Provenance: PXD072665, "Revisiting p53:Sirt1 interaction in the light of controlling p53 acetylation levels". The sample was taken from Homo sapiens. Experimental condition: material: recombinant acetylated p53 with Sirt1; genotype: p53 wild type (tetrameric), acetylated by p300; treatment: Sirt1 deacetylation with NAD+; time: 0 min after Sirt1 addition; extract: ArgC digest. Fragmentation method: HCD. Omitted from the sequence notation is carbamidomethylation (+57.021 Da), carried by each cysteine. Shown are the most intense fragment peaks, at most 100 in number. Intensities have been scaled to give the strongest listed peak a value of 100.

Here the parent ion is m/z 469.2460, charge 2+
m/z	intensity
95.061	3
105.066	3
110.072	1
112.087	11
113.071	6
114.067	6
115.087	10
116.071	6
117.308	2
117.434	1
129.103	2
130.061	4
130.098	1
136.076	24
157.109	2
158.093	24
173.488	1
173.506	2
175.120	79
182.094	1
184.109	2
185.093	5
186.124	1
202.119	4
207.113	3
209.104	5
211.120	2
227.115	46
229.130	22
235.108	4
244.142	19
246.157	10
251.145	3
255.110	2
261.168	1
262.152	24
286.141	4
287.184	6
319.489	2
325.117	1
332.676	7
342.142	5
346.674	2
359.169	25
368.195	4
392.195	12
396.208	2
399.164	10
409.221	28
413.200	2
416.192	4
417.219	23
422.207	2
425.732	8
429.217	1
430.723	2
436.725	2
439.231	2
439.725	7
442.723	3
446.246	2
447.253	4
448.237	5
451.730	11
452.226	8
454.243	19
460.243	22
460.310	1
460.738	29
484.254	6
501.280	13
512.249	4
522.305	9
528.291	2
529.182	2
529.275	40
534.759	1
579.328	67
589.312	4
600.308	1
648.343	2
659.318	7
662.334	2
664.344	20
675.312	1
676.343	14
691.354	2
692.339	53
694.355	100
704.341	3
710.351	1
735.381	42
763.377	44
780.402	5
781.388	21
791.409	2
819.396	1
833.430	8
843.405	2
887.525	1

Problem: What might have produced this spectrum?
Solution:
  SRDGIYAR (confidence 99%)

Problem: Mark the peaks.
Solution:
694.355 → y6
175.120 → y1
579.328 → y5
692.339 → b6
227.115 → b2-NH3
763.377 → b7
735.381 → a7
529.275 → b5
460.738 → p-NH3++
409.221 → y3
359.169 → b3
136.076 → Imm-Y
158.093 → y1-NH3
417.219 → y7-NH3++
460.243 → p-H2O++
229.130 → y2-NH3
664.344 → a6
244.142 → b2
676.343 → y6-H2O
501.280 → a5
392.195 → y3-NH3
112.087 → Imm-R-NH3
246.157 → y2
399.164 → b4-NH3
522.305 → y4
833.430 → y7-NH3
425.732 → y7++
342.142 → b3-NH3
416.192 → b4
235.108 → int. YA
512.249 → b5-NH3
286.141 → int. DGI
207.113 → int. YA-CO
346.674 → b6++
157.109 → y1-H2O
675.312 → b6-NH3

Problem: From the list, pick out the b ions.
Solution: b2, b3, b4, b5, b6 and b7.

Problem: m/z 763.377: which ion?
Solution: It is b7 at m/z 763.377: the first 7 residues (SRDGIYA), charge 1+.